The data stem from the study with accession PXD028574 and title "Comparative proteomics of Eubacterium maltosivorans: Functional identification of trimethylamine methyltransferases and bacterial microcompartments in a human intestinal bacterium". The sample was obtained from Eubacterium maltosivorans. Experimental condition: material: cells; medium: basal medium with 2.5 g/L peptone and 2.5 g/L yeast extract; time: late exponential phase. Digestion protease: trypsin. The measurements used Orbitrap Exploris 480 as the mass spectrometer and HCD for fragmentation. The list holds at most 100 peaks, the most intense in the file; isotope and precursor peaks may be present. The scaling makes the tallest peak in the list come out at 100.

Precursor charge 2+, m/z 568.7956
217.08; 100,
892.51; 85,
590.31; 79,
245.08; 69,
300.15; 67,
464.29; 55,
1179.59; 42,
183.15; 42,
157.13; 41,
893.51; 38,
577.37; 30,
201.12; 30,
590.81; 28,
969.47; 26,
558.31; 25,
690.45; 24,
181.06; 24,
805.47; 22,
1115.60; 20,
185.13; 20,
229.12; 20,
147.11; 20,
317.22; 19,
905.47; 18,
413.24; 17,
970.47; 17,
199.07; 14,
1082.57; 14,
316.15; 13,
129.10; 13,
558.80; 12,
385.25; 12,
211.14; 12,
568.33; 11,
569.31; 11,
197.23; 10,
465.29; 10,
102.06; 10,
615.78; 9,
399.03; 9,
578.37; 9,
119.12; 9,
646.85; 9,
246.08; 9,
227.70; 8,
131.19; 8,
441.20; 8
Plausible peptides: {"DESDLIFGIK": 0.99}
Chemical formula: C51H81N11O18
Theoretical neutral mass: 1135.5761 Da
Precursor error: +0.5 ppm
Share of listed intensity explained: 41%
Bonds covered: 6 of 9
Protein match: Pyruvate kinase (pyk, A0A4P9C721)
Protein positions: 172-181
Species: Eubacterium maltosivorans
Precursor neutral mass: 1135.577 Da
Ion assignments:
217.08,a2
892.51,y8
245.08,b2
464.29,y4
893.51,y8 isotope
577.37,y5
690.45,y6
147.11,y1
317.22,y3
316.15,SDL internal
129.10,y1-H2O
102.06,imm. E
578.37,y5 isotope
246.08,b2 isotope